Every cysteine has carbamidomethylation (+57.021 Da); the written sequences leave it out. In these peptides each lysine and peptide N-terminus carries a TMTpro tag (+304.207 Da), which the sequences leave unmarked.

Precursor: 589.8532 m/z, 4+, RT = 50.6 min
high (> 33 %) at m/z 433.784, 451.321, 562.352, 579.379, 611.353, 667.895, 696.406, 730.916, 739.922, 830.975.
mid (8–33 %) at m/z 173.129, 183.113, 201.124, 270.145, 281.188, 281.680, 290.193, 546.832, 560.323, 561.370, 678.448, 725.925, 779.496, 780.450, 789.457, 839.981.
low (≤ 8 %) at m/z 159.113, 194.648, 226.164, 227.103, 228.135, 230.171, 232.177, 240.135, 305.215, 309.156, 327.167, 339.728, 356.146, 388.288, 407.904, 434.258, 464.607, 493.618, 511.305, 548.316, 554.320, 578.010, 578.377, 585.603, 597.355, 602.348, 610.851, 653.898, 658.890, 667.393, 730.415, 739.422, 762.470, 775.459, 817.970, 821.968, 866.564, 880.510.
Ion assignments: 451.321 -> y1+; 226.164 -> y1++; 579.379 -> y2+; 290.193 -> y2++; 678.448 -> y3+; 339.728 -> y3++; 779.496 -> y4+; 434.258 -> b1+; 866.564 -> b2+; 433.784 -> b2++; 546.832 -> b4++; 611.353 -> b5++; 667.895 -> b6++; 696.406 -> b7++; 739.922 -> b8++; 789.457 -> b9++; 839.981 -> b10++; 561.370 -> y2-H2O+; 562.352 -> y2-NH3+; 281.680 -> y2-NH3++; 762.470 -> y4-NH3+; 602.348 -> b5-H2O++; 658.890 -> b6-H2O++; 730.916 -> b8-H2O++; 780.450 -> b9-H2O++; 830.975 -> b10-H2O++; 880.510 -> b11-H2O++; 585.603 -> precursor-NH3++++; 173.129 -> internal VT-CO; 183.113 -> internal VT-H2O; 201.124 -> internal VT; 227.103 -> internal PE; 228.135 -> internal VQ; 356.146 -> internal PEE; 305.215 -> whole tag
Shortlist:
  EKPEELGSVTVQK (high)
Modified residues: only the fixed ones; Formula: C86[13C]21H181N19[15N]6O32; Calculated mass: 2355.3831 Da; Precursor mass error: +0.2 ppm; Bond coverage: 11 of 12; Protein match: Mitochondrial carrier homolog 2 (Mtch2, Q791V5); Location: 99-111; Species: Mus musculus; Residues the ladder does not order: P3-E4

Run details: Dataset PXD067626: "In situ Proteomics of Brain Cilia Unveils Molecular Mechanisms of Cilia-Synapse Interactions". Organism of origin: Mus musculus. Protease: trypsin. Fragmentation was done with HCD.